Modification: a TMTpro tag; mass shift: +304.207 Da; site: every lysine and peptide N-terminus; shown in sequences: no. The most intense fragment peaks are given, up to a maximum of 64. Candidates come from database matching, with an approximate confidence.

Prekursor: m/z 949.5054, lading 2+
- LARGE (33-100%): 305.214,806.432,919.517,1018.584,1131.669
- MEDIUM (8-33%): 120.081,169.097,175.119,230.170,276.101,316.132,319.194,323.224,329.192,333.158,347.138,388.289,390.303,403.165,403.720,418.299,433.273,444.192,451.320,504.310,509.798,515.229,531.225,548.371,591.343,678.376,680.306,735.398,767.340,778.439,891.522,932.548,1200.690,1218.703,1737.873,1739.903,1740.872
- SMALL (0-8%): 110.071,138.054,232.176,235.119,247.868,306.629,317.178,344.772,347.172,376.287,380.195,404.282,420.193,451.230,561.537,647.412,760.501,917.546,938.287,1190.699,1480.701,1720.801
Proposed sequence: QASSGAIVLSPAM[+15.9949]QAF
Probability correct: 75%
Alternatives: QASSGAIVLSP[+15.9949]AMQAF, probability 20%
Same sequence; the site is what is uncertain.
Protein match: Nck-associated protein 1-like (Nckap1l, Q8K1X4)
Protein positions: 800-815
Labelled peaks, assuming the first:
120.081: immonium F
169.097: PA internal
276.101: M[+15.9949]Q internal
305.214: cleaved tag
316.132: PAM[+15.9949] internal
347.138: AM[+15.9949]Q internal
347.172: y3-H2O
403.165: SPAM[+15.9949] internal
433.273: b1
444.192: PAM[+15.9949]Q internal
504.310: b2
515.229: PAM[+15.9949]QA internal
591.343: b3
678.376: b4
680.306: y6
735.398: b5
767.340: y7
778.439: a6
806.432: b6
891.522: a7
919.517: b7
1018.584: b8
1131.669: b9
1190.699: a10
1200.690: b10-H2O
1218.703: b10

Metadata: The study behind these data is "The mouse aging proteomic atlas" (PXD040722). Organism(s): Mus musculus. Sample conditions: strain: C57BL/6J; genotype: wild type; mixed in run: ages 6, 15, 24 and 30 months. The sample was digested using trypsin. Acquisition was done on Orbitrap Fusion Lumos.